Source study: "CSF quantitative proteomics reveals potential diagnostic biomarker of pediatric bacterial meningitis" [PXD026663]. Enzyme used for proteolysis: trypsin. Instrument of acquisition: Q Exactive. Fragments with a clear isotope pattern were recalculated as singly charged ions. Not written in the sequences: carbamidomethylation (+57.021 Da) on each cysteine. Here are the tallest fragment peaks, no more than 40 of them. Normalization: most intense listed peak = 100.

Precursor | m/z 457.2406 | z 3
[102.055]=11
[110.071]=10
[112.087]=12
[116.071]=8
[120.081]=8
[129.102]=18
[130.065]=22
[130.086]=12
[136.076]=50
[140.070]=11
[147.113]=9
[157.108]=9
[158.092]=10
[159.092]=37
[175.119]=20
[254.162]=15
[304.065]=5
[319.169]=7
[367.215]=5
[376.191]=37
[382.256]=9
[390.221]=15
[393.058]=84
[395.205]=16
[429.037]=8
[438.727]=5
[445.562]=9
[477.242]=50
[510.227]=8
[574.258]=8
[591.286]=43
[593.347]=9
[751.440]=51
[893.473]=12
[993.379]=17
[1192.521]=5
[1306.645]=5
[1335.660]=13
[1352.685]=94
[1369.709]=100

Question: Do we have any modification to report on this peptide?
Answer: None to report.

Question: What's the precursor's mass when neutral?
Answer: From (m/z − 1.00728) × 3 we get 1368.700 Da.

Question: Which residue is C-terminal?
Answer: Arginine, R.

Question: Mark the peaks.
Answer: imm R-NH3 = 112.087 | y1-H2O = 157.108 | y1-NH3 = 158.092 | imm W = 159.092 | y1 = 175.119 | b2 = 254.162 | y3 = 319.169 | y4 = 376.191 | b3 = 382.256 | b7^2 = 390.221 | b8-NH3^2 = 438.727 | y5 = 477.242 | y6-NH3 = 574.258 | y6 = 591.286 | b6 = 593.347 | b8 = 893.473 | precursor = 1369.709

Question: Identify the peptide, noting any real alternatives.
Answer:
- RPKPGGWNTGGSR (0.99)

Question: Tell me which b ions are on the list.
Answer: b2, b3, b6, b7 and b8.